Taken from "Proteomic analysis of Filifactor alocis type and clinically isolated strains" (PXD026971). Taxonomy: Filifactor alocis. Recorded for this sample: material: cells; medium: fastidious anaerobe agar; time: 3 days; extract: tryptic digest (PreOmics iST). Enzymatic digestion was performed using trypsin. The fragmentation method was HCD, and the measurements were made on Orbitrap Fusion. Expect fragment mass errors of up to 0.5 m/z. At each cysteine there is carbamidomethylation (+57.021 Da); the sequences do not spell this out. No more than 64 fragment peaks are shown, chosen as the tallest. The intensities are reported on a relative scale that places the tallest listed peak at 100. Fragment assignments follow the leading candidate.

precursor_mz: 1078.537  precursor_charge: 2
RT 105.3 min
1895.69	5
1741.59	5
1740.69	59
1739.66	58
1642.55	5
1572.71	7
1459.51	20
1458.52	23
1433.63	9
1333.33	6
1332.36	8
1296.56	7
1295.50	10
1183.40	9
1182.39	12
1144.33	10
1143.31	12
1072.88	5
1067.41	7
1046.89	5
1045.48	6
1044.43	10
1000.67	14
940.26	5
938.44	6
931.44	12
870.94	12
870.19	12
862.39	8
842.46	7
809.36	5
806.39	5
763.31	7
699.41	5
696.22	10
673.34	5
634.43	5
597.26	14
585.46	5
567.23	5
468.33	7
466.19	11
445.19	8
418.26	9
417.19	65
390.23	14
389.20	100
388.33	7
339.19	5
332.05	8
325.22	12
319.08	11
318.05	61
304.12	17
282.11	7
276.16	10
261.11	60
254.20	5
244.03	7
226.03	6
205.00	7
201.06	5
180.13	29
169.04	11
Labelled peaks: 261.11 b2, 318.05 b3, 389.20 a4, 417.19 b4, 418.26 b4 isotope, 466.19 y4, 567.23 b6-18, 585.46 b6, 597.26 y5, 696.22 y6, 809.36 y7, 870.19 y15^2+, 938.44 y8, 1067.41 y9, 1182.39 y10, 1183.40 y10 isotope, 1295.50 y11, 1296.56 y11 isotope, 1458.52 y12, 1459.51 y12 isotope, 1642.55 y14, 1739.66 y15, 1740.69 y15 isotope, 1895.69 y17
Hits:
  IM(+15.99)GVPAIYIDEELVMGFDK (confidence 0.99)
Modified residues: oxidation on M2; Molecular formula: C98H154N20O30S2; Monoisotopic mass: 2155.0581 Da; Cleavages seen: 14 of 18; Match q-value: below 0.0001; From protein: Glutaredoxin (HMPREF0389_00455, D6GS98); Position in protein: 49-67; Protein's organism: Filifactor alocis